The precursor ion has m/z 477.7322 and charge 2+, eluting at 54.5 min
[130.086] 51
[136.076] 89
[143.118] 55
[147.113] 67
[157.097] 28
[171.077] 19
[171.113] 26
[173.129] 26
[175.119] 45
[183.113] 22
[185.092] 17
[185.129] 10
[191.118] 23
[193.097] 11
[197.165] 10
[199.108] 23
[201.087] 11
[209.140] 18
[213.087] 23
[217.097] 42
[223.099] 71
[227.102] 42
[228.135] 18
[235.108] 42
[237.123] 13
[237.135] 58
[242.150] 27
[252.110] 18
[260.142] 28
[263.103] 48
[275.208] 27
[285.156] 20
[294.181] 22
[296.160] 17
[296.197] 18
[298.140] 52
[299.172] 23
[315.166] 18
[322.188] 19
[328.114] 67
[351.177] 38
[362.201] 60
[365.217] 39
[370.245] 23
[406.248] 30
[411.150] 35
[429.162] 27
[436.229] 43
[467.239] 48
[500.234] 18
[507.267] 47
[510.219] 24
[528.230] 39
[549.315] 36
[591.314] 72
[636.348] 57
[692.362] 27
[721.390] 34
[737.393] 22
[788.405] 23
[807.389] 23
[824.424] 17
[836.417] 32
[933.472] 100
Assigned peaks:
147.113 y1 +K
294.181 y2 +F
365.217 y3 +A
591.314 y5 +PE
296.160 y5^2+
692.362 y6 +T
807.389 y7 +D
263.103 b2 +FD
130.086 y1-NH3
235.108 a2
Ranked matches:
* FDTPEAFK	99%
Molecular formula: C45H63N9O14; Calculated monoisotopic mass: 953.4494 Da; Share of listed intensity explained: 19%; Bonds covered: 6 of 7; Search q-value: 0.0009; Protein: Lipoxygenase (KK1_043046, A0A151R074); Residues: 390-397; Organism: Cajanus cajan
Further peaks fit a co-eluting peptide: VGIAGVPDDTVMKK (3+, m/z 477.26): b2 157.097, y2 275.208, y3 406.248, y6 721.390, y7 836.417, y8 933.472

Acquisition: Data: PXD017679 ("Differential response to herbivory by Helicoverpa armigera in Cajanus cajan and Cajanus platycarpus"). The biological material was derived from Cajanus cajan. Sample conditions: material: leaf. The protease used was trypsin. These spectra were measured on Q Exactive HF.